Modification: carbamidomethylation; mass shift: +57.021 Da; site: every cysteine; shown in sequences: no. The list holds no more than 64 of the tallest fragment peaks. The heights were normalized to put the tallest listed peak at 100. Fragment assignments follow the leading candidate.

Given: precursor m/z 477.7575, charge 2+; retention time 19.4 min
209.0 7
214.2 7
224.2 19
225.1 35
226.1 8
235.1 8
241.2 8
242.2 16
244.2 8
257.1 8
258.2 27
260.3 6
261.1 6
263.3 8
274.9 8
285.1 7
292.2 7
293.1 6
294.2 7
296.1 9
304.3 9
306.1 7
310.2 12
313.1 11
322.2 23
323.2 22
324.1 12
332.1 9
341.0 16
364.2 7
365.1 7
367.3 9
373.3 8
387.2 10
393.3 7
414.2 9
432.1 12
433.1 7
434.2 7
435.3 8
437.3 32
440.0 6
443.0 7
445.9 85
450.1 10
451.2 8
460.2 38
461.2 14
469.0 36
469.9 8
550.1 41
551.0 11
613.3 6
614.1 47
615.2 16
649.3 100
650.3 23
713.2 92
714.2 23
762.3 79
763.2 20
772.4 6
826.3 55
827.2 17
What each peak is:
322.2,y_2 +M[Oxidation]R
614.1,y_4 +YE
713.2,y_5 +V
826.3,y_6 +L
242.2,b_2 +KL
341.0,b_3 +V
224.2,b_2-18
225.1,b_2-17
762.3,b_6-18
214.2,a_2
313.1,a_3
469.0,precursor-18^2
714.2,y_5+i
763.2,b_6-18+i
827.2,y_6+i
Candidate peptides:
1) KLVYEM[Oxidation]R - 99%
PTMs: oxidation on M6
Calculated mass: 953.5004 Da
Precursor error: +0.0 ppm
Intensity explained: 41%
Bonds covered: 4 of 6
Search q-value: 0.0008
Organism: Bacillus subtilis
Order taken from the database: Y4-E5, M6-R7

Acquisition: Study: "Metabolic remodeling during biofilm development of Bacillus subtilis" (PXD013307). The sample material stems from Bacillus subtilis subsp. subtilis NCIB 3610 = ATCC 6051 = DSM 10. The enzyme used for digestion was trypsin. Ions fragmented via HCD. Fragment masses are of low resolution, good to about 0.5 m/z.